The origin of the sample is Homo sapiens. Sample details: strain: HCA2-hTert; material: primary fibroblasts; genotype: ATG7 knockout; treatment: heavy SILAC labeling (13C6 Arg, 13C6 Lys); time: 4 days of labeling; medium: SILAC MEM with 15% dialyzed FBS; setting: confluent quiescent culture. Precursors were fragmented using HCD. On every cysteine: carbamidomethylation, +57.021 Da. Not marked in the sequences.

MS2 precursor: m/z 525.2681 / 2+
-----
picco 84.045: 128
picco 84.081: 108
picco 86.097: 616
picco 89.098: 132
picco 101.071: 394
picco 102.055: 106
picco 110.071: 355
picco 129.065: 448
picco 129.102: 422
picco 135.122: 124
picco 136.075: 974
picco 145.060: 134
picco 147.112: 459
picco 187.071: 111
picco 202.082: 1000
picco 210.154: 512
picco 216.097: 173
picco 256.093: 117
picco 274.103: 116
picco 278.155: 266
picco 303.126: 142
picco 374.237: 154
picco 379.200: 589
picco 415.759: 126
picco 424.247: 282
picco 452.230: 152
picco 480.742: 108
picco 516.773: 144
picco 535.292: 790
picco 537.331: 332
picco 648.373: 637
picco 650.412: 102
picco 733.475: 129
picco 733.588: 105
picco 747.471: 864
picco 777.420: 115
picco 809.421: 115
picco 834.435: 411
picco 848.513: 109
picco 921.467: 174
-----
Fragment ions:
| m/z | ion |
|---|---|
| 147.112 | y1 |
| 278.155 | y2 |
| 379.200 | y3 |
| 535.292 | y5 |
| 648.373 | y6 |
| 777.420 | y7 |
| 834.435 | y8 |
| 921.467 | y9 |
| 129.065 | b2 |
| 216.097 | b3 |
| 129.102 | y1-H2O |
| 452.230 | y9-H2O 2+ |
| 480.742 | y10-H2O 2+ |
| 101.071 | a2 |
| 145.060 | int. GS |
| 187.071 | int. GE |
| 202.082 | int. GSG |
| 256.093 | int. SGE-H2O |
| 274.103 | int. SGE |
| 84.045 | immonium E-H2O |
| 84.081 | immonium K-NH3 |
| 86.097 | immonium L/I |
| 102.055 | immonium E |
ID: AGSGELGVTMK
Reliability: confident
Also possible: -
PTMs: none | Theoretical neutral mass: 1048.5223 Da | Mass error: -0.6 ppm | Bond coverage: 8 of 10 | From protein: Filamin-B (FLNB, O75369) | Neutral mass: 1048.522 Da